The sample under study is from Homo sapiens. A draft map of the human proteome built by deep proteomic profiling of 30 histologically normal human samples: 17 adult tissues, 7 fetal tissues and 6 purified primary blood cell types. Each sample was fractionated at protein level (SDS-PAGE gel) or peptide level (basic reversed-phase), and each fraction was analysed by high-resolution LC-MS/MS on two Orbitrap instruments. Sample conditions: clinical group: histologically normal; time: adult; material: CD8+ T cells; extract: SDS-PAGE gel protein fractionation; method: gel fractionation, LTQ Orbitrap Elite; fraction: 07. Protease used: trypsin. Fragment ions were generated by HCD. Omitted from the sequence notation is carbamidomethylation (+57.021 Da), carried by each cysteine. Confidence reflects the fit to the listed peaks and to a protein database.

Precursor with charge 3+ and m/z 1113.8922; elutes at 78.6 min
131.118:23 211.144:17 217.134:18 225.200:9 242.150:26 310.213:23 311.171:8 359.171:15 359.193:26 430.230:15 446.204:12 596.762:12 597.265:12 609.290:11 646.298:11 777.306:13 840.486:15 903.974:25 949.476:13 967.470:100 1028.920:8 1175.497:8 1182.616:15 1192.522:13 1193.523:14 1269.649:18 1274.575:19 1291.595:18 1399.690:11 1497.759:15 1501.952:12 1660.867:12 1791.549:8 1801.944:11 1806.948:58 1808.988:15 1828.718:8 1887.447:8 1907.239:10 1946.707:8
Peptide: LQPFNSSEDSTNLVPLVVESSKPPEVDAPDK as its M+1 isotope (confidence 80%) or something unlisted (confidence 20%)
Interpreted peaks:
131.118 23 ?
211.144 17 int(PL)
217.134 18 ?
225.200 9 ?
242.150 26 b2+
310.213 23 int(LVP)
311.171 8 ?
359.171 15 int(PFN)
359.193 26 y3+
430.230 15 y4+
446.204 12 int(PFNS)
596.762 12 ?
597.265 12 ?
609.290 11 int(PPEVDA)
646.298 11 ?
777.306 13 ?
840.486 15 ?
903.974 25 y17++
949.476 13 y9-H2O+
967.470 100 y9+
1028.920 8 ?
1175.497 8 ?
1182.616 15 y11+
1192.522 13 ?
1193.523 14 ?
1269.649 18 y12+
1274.575 19 ?
1291.595 18 ?
1399.690 11 ?
1497.759 15 y14+
1501.952 12 ?
1660.867 12 ?
1791.549 8 ?
1801.944 11 ?
1806.948 58 y17+
1808.988 15 ?
1828.718 8 ?
1887.447 8 ?
1907.239 10 ?
1946.707 8 ?